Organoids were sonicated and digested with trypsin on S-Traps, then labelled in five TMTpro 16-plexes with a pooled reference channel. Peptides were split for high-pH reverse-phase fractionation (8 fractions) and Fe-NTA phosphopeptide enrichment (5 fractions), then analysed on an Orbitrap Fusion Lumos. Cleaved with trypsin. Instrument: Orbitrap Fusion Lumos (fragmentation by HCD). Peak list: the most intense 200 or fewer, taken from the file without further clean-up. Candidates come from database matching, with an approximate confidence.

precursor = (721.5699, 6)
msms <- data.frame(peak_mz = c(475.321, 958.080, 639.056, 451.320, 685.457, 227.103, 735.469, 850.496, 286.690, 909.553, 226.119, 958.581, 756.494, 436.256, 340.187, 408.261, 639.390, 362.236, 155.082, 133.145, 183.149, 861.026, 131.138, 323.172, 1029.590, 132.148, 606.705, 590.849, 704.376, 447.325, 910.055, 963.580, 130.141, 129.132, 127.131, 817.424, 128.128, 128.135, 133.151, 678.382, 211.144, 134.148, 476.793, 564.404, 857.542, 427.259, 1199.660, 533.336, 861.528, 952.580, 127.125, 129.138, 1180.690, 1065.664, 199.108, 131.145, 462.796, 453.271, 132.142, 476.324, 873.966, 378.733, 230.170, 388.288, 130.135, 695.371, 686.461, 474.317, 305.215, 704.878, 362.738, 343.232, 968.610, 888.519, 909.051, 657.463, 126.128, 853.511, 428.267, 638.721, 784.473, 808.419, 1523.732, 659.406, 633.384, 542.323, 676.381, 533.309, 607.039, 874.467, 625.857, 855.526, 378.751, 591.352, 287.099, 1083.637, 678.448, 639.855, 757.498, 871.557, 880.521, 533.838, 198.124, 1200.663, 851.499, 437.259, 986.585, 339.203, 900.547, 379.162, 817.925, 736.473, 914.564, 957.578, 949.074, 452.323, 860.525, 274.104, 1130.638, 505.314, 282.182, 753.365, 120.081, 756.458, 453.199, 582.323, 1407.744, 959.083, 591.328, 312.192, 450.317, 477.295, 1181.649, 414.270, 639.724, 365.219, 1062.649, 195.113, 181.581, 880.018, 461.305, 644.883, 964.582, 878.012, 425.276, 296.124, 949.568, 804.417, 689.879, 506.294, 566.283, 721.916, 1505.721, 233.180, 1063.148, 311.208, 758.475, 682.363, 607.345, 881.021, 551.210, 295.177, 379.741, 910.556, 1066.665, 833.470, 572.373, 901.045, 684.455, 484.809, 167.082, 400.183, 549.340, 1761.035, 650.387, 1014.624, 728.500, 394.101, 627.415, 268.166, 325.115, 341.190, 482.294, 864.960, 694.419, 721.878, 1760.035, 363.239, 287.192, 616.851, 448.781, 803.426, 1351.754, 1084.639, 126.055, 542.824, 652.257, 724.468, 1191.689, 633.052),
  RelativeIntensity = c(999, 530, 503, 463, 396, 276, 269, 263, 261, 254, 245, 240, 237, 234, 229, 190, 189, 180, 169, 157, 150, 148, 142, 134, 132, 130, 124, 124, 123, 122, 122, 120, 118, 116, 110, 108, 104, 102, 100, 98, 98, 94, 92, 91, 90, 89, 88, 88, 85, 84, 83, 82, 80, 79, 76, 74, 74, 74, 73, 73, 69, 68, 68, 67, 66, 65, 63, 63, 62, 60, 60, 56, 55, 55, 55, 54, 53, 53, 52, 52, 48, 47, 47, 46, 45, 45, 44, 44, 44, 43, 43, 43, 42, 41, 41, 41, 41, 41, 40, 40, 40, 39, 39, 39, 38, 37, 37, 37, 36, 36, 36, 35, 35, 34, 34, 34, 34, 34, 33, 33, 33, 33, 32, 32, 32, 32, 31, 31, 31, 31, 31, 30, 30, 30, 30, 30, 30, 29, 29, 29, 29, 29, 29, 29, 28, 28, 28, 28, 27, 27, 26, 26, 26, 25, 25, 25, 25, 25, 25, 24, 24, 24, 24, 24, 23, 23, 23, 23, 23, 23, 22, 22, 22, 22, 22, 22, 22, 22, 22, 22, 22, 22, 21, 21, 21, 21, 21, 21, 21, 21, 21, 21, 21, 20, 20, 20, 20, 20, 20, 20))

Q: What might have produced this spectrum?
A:
* [+304.2071]-GIPLATGDTS[+79.9663]PEPELLPGAPLPPPK[+304.2071]EVINGNIK[+304.2071]: confident

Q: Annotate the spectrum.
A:
ion	m/z
b2	475.321
y1	451.320
b4	685.457
y4	735.469
int PGA	226.119
b5	756.494
int PGAPL	436.256
int PEL	340.187
b1	362.236
reporter	133.145
reporter	131.138
int PGAP	323.172
b8	1029.590
reporter	132.148
a2	447.325
reporter	130.141
reporter	129.132
reporter	127.131
reporter	128.128
reporter	128.135
reporter	133.151
reporter	134.148
y2	564.404
b6	857.542
b10-H3PO4	1199.660
int PPPK[+304.2071]EV	952.580
reporter	127.125
reporter	129.138
reporter	131.145
int PELL	453.271
reporter	132.142
b2 M+1	476.324
reporter	130.135
b4 M+1	686.461
whole tag	305.215
int PPK[+304.2071]EVI	968.610
a4	657.463
reporter	126.128
int PPPK[+304.2071]E	853.511
y12^3+	638.721
b12	1523.732
int PK[+304.2071]E	659.406
int PGAPLP	533.309
int PPK[+304.2071]EV	855.526
y3	678.448
b5 M+1	757.498
int PK[+304.2071]EVI	871.557
b10-H3PO4 M+1	1200.663
int PGAPL M+1	437.259
int LPGA	339.203
y11-NH3^2+	900.547
y4 M+1	736.473
b7	914.564
y12^2+	957.578
y12-NH3^2+	949.074
y1 M+1	452.323
int TGD	274.104
b9	1130.638
int PLA	282.182
int PPK[+304.2071]E	756.458
int PEPE	453.199
y14^2+	1062.649
y12-NH3^2+ M+1	949.568
int PEPEL	566.283
b12-H2O	1505.721
y14^2+ M+1	1063.148
int PK[+304.2071]EV	758.475
int PELLPG	607.345
b3	572.373
y11-NH3^2+ M+1	901.045
a5	728.500
int S[+79.9663]PE	394.101
int PPK[+304.2071]	627.415
int LPG	268.166
int PEL M+1	341.190
b1 M+1	363.239
int PPPK[+304.2071]	724.468

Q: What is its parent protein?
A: Eukaryotic translation initiation factor 3 subunit G (EIF3G, O75821), residues 33 to 65.

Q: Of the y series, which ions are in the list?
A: y1, y2, y3, y4, y12 and y14.

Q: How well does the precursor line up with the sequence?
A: Theory gives m/z 721.5732; the error is then -4.5 ppm.